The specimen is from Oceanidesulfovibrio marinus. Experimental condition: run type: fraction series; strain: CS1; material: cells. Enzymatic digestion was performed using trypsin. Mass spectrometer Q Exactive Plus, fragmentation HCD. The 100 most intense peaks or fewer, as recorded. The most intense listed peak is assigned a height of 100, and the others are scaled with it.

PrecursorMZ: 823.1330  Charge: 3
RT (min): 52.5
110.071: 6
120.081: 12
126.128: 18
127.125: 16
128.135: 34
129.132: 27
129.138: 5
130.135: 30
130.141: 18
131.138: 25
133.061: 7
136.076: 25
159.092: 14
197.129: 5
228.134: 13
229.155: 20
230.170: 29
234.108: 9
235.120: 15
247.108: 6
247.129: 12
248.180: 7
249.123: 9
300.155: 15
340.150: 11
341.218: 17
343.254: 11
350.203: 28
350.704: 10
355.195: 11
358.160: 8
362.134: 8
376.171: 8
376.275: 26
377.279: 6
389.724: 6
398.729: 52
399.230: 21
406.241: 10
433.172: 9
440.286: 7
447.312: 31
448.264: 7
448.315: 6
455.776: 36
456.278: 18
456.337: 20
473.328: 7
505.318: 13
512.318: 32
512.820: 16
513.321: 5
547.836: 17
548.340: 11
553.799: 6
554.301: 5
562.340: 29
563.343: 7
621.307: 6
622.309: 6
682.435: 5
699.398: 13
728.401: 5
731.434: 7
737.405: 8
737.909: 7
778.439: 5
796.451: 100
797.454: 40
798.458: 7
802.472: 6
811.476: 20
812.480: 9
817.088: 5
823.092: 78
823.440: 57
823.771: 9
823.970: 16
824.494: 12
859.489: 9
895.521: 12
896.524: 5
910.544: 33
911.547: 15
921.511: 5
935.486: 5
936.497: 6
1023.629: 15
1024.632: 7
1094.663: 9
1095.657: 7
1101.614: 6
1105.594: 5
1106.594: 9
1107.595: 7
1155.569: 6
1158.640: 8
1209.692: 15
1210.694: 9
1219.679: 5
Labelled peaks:
Imm-H 110.071
reporter ion 126.128
reporter ion 127.125
reporter ion 128.135
reporter ion 129.132
reporter ion 129.138
reporter ion 130.135
reporter ion 130.141
reporter ion 131.138
Imm-Y 136.076
int VP 197.129
tag ion 230.170
int PH 235.120
int LAD 300.155
int EEV-H2O 340.150
b1+ 343.254
y4++ 350.203
y4++ M+1 350.704
int EEV 358.160
y1+ 376.275
y1+ M+1 377.279
y5-H2O++ 389.724
y5++ 398.729
y5++ M+1 399.230
y2+ 447.312
y6++ 448.264
y2+ M+1 448.315
b2+ 456.337
y3+ 562.340
y3+ M+1 563.343
b4+ 682.435
y4+ 699.398
y5-H2O+ 778.439
y5+ 796.451
y5+ M+1 797.454
y5+ M+2 798.458
b5+ 811.476
b5+ M+1 812.480
y6+ 895.521
y6+ M+1 896.524
b6+ 910.544
b6+ M+1 911.547
b7+ 1023.629
b7+ M+1 1024.632
b8+ 1094.663
b8+ M+1 1095.657
b9+ 1209.692
b9+ M+1 1210.694
Ranked matches:
* [TMT6plex]-ILPEEVLADYTVVPHDAK[TMT6plex] 99%
Intensity explained: 58%
Backbone bonds with an ion: 14 of 17
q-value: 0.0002
Species: Oceanidesulfovibrio marinus
Neutral mass: 2466.377 Da
Residues the ladder does not order: P3-E4, Y10-V12